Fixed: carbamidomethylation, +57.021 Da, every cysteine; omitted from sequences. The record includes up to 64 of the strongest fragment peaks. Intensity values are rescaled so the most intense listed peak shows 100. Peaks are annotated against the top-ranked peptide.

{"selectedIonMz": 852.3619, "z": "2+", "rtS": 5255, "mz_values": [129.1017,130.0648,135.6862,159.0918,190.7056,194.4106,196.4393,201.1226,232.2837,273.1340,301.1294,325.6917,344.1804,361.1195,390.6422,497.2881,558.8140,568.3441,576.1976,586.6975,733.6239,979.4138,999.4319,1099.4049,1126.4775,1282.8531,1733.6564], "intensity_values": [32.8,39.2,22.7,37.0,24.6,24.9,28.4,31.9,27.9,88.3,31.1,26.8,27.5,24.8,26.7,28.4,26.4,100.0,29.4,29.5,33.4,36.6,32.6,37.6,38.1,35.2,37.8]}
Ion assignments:
129.1017  y1-H2O+
159.0918  Imm-W
273.1340  a2+
301.1294  b2+
979.4138  y9+
1126.4775  y10+
Putative peptide: NWNYFADDETDSVK
Probability: 60%

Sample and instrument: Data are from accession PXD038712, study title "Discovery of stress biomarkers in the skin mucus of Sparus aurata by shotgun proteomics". The origin of the sample is Sparus aurata. Digestion enzyme: trypsin. Spectra from Q Exactive.